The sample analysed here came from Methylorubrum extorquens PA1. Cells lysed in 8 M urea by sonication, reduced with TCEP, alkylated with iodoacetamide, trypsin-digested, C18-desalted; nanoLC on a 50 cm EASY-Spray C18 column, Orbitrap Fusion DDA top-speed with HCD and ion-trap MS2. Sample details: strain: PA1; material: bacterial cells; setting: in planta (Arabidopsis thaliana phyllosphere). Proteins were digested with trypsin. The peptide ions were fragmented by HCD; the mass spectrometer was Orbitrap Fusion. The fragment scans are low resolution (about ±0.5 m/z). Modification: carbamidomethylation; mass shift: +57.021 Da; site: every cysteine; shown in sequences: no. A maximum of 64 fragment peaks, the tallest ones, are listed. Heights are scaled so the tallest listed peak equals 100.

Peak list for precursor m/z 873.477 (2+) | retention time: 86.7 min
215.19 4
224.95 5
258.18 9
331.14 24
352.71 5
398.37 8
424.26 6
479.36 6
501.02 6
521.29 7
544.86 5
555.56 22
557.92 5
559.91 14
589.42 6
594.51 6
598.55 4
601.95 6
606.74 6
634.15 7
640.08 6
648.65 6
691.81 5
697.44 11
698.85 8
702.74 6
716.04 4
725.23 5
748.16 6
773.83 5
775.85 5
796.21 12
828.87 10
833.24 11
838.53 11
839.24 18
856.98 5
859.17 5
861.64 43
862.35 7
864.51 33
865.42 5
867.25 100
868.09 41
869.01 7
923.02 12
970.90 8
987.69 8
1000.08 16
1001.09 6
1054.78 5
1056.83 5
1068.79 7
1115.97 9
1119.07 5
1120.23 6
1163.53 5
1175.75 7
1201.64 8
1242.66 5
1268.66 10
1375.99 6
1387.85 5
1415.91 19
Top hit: EAGLSLAELRDLFPSK (prob. 0.90)
Modified residues: none | Theoretical neutral mass: 1744.9359 Da | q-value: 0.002 | Protein match: Putative transcriptional regulator, TetR family (KEC54_21235, A0A1P8QQF8) | Location: 61-76 | Species: Methylorubrum extorquens | Observed mass: 1744.939 Da
Annotated peaks: 864.51 = precursor-H2O++; 331.14 = y3; 1415.91 = b13; 1268.66 = b12; 258.18 = b3; 862.35 = y7; 1175.75 = y10